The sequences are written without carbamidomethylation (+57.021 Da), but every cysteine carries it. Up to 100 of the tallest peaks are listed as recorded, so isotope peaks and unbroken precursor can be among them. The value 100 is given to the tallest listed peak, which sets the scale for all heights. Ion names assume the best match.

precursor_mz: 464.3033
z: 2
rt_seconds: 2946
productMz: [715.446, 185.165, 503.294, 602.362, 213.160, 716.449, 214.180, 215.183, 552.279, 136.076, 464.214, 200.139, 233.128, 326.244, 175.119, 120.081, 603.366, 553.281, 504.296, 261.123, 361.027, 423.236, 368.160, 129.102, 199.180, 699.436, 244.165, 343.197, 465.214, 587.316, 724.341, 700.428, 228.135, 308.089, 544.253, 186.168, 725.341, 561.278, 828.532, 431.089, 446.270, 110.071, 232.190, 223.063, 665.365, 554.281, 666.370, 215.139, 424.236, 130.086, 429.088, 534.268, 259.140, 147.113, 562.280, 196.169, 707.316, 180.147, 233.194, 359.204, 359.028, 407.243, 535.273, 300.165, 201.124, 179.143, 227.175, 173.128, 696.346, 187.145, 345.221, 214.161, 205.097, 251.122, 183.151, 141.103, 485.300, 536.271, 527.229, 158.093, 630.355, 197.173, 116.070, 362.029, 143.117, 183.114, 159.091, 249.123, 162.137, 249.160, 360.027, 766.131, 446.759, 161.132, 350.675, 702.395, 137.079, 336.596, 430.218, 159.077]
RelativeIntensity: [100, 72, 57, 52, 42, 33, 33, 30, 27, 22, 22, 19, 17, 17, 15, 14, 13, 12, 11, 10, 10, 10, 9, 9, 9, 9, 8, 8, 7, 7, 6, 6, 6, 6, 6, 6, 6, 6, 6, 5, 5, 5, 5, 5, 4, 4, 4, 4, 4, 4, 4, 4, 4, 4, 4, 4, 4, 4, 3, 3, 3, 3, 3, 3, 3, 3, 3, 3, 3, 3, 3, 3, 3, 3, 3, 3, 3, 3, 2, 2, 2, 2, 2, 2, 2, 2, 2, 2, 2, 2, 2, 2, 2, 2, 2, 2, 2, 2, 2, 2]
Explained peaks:
175.119 y1
345.221 y3
446.270 y4
503.294 y5
602.362 y6
715.446 y7
828.532 y8
213.160 b2
326.244 b3
158.093 y1-NH3
185.165 a2
159.077 int. GT
187.145 int. TL-CO
199.180 int. IL-CO
215.139 int. TL
227.175 int. IL
186.168 a2 iso1
214.161 b2 iso1
504.296 y5 iso1
603.366 y6 iso1
716.449 y7 iso1
Possible identities: {"VILVGTLGR": "near certain"}
PTMs: none; Formula: C42H78N12O11; Monoisotopic mass: 926.5913 Da; Error: +0.8 ppm; Bonds covered: 7 of 8; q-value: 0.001; Order not shown by the fragments: L7-G8
Looks chimeric with: KGNFNYIEFTR, charge 3, m/z 463.57; its peaks: b3 300.165, y3 423.236, y4 552.279, b5 561.278, y5 665.365, b6 724.341

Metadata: The protein sample was treated with trypsin for digestion. Mass spectrometer: LTQ Orbitrap. Fragmentation method: HCD.